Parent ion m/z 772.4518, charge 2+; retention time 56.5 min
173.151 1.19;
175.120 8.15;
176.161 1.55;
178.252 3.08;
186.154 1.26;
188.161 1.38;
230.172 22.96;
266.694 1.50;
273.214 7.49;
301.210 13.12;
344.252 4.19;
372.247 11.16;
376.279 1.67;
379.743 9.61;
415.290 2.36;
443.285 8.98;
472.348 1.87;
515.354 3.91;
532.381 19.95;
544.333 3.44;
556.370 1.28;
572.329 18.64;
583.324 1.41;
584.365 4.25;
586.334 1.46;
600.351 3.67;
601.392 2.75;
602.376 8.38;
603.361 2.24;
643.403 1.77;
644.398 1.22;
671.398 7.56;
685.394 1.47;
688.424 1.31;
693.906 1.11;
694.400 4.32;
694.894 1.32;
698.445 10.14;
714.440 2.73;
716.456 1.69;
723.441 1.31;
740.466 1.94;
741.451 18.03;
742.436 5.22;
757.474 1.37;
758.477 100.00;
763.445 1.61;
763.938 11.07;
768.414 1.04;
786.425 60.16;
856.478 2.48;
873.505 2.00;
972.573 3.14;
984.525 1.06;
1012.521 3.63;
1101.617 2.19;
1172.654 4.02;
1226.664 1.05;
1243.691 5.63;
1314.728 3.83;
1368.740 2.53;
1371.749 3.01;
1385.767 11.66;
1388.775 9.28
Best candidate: (+229.16)-AAAEVDPEK(+229.16)R (high)
Chemical formula: C61[13C]8H116N16[15N]2O21
Precursor error: +7.7 ppm
Intensity explained: 77%
Protein match: Extracellular solute-binding protein family 5 (Dhaf_3016, B8FZX8)
Position in protein: 483-492
Order not shown by the fragments: P7-E8
Peaks accounted for:
| m/z | ion |
|---|---|
| 175.12 | y1 |
| 230.17 | whole tag |
| 273.21 | a1 |
| 301.21 | b1 |
| 344.25 | a2 |
| 372.25 | b2 |
| 415.29 | a3 |
| 443.29 | b3 |
| 515.35 | y2-NH3 |
| 532.38 | y2 |
| 544.33 | a4 |
| 572.33 | b4 |
| 584.37 | internal-PEK(+229.16) |
| 643.40 | a5 |
| 644.40 | y3-NH3 |
| 671.40 | b5 |
| 685.39 | b9++ |
| 740.47 | y4-H2O |
| 741.45 | y4-NH3 |
| 758.48 | y4 |
| 763.45 | precursor-H2O++ |
| 763.94 | precursor-NH3++ |
| 768.41 | b6-H2O |
| 786.43 | b6 |
| 856.48 | y5-NH3 |
| 873.51 | y5 |
| 972.57 | y6 |
| 984.53 | a8 |
| 1012.52 | b8 |
| 1101.62 | y7 |
| 1172.65 | y8 |
| 1226.66 | y9-NH3 |
| 1243.69 | y9 |

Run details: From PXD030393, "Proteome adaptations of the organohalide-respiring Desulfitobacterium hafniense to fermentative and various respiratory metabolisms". The sample under study is from Desulfitobacterium hafniense DCB-2. The protein sample was treated with trypsin for digestion. The mass spectrometer used was Orbitrap Fusion Lumos, with HCD as the fragmentation method.